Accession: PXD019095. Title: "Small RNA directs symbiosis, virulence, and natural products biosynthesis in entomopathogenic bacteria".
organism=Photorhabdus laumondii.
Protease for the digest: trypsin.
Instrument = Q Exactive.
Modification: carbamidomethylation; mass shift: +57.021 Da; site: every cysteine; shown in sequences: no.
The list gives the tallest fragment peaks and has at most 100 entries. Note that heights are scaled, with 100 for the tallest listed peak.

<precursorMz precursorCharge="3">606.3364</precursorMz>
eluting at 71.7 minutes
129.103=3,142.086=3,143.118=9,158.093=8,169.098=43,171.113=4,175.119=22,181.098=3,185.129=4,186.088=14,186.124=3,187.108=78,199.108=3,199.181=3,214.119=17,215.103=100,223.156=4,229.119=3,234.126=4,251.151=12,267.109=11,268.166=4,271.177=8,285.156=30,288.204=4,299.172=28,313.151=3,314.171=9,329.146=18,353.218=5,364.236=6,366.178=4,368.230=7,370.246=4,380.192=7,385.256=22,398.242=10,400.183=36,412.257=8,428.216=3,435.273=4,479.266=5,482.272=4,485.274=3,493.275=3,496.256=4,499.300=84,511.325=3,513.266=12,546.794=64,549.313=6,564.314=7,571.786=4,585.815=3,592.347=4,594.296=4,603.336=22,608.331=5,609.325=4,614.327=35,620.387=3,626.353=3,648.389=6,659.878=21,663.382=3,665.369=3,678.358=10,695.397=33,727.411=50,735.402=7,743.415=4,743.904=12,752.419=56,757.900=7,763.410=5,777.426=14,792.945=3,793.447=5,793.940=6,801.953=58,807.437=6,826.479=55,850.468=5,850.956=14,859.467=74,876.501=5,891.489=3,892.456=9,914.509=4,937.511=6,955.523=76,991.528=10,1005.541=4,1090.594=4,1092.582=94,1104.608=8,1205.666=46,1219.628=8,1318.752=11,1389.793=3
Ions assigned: 175.119: y1+ +R | 288.204: y2+ +L | 385.256: y3+ +P | 499.300: y4+ +N | 614.327: y5+ +D | 727.411: y6+ +I | 826.479: y7+ +V | 955.523: y8+ +E | 1092.582: y9+ +H | 546.794: y9++ | 1205.666: y10+ +L | 603.336: y10++ | 1389.793: y12+ +AL | 695.397: y12++ | 752.419: y13++ +N | 801.953: y14++ +V | 859.467: y15++ +D | 215.103: b2+ +VD | 314.171: b3+ +V | 428.216: b4+ +N | 991.528: b9+ | 1090.594: b10+ +V | 158.093: y1-NH3+ | 271.177: y2-NH3+ | 368.230: y3-NH3+ | 482.272: y4-NH3+ | 937.511: y8-H2O+ | 743.415: y13-H2O++ | 743.904: y13-NH3++ | 792.945: y14-H2O++ | 793.447: y14-NH3++ | 850.468: y15-H2O++ | 850.956: y15-NH3++ | 187.108: a2+ | 185.129: int(AL) | 186.088: int(NA) | 186.124: int(VN-CO) | 214.119: int(VN) | 223.156: int(LH-CO) | 229.119: int(EV) | 251.151: int(LH) | 267.109: int(HE) | 285.156: int(VNA) | 299.172: int(NAL) | 329.146: int(DVN) | 364.236: int(LLH) | 366.178: int(HEV) | 380.192: int(LHE) | 398.242: int(VNAL) | 400.183: int(DVNA) | 412.257: int(NALL) | 435.273: int(ALLH) | 479.266: int(LHEV) | 493.275: int(LLHE) | 793.940: y14-NH3++ 13C
Top candidate: VDVNALLHEVIDNPLR
Confidence in the match: secure, 99%
Mods: none
Theoretical neutral mass: 1815.9843 Da
Share of listed intensity explained: 82%
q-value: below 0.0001
Organism: Photorhabdus laumondii
Order not fixed by the main ion series: A5-L6